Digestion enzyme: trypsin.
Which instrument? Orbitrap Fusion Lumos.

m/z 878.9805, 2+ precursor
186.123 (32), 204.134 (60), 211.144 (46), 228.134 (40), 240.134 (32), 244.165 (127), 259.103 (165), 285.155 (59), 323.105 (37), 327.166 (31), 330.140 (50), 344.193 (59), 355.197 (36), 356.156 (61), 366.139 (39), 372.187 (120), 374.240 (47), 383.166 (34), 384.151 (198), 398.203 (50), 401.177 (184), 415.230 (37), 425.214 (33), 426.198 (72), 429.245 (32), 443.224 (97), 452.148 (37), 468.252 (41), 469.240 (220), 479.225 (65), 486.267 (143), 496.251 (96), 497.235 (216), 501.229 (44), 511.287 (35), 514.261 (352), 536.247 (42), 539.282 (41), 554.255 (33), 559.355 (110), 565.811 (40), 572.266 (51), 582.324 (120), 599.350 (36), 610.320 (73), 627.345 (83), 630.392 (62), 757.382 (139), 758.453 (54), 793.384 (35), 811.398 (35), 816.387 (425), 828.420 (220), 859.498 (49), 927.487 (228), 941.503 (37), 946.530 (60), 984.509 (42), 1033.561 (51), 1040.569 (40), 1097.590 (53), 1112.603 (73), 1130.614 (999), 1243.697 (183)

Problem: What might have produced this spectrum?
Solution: {"AASGNIIPSSTGAAK(+57.02)AVGK": 0.90}

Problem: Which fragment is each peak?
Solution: 204.134: y(2) | 374.240: y(4) | 559.355: y(5) | 630.392: y(6) | 758.453: y(8) | 859.498: y(9) | 946.530: y(10) | 1033.561: y(11) | 1130.614: y(12) | 565.811: y(12)^2 | 1243.697: y(13) | 401.177: b(5) | 514.261: b(6) | 627.345: b(7) | 186.123: y(2)-18 | 1112.603: y(12)-18 | 383.166: b(5)-18 | 384.151: b(5)-17 | 496.251: b(6)-18 | 497.235: b(6)-17 | 610.320: b(7)-17 | 486.267: a(6) | 599.350: a(7) | 211.144: int(IP) | 228.134: int(NI) | 259.103: int(SGN) | 285.155: int(GNI) | 330.140: int(ASGN) | 372.187: int(SGNI) | 501.229: int(PSSTGA)